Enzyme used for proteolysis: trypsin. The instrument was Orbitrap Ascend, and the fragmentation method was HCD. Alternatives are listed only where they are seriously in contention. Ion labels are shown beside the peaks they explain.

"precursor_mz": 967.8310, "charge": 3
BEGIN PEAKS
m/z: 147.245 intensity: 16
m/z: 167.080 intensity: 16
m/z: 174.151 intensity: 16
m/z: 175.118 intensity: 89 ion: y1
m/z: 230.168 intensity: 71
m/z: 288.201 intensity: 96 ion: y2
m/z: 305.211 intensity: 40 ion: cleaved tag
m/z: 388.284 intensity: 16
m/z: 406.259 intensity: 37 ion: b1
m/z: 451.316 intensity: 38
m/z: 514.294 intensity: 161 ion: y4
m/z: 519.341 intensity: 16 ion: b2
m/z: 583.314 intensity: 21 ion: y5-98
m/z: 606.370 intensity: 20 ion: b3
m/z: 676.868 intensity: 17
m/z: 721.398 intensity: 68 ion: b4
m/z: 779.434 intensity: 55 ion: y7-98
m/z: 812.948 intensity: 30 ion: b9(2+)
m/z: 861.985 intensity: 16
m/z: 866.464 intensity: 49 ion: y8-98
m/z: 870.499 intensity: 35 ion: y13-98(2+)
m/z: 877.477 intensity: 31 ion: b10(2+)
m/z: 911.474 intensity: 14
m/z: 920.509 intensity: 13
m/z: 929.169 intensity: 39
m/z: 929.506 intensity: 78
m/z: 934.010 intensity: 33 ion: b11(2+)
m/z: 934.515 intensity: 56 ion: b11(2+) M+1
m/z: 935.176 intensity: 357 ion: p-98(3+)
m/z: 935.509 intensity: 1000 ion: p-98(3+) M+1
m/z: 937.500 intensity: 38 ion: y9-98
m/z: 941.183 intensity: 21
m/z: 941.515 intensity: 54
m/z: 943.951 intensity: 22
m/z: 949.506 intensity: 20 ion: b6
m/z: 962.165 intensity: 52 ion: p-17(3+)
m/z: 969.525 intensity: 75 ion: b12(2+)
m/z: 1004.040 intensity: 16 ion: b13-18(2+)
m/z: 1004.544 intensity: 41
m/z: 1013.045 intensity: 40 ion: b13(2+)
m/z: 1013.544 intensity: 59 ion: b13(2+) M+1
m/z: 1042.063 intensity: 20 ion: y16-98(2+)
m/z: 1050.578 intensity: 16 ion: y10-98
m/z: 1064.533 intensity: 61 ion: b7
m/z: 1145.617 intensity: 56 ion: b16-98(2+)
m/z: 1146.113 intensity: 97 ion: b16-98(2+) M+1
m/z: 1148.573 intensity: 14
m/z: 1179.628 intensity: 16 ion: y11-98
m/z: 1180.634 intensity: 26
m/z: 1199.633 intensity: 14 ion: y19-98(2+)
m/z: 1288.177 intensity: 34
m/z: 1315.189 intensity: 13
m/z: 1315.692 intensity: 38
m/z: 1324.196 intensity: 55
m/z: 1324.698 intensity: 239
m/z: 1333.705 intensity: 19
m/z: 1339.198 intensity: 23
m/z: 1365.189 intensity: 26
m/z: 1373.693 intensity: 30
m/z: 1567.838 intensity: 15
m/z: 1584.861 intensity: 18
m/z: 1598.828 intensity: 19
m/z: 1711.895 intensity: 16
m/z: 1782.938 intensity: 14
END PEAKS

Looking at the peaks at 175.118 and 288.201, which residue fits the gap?
Gap: 113.083 | Match: leucine or isoleucine (L/I) | Residue mass: 113.084

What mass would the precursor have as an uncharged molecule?
Using (m/z − 1.00728) × 3, the mass is 2900.471 Da.

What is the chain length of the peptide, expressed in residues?
It contains 20 residues.

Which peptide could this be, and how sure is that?
(+304.21)-TLSDVEDQK(+304.21)ELASPVS(+79.97)PELR
Reliability: confident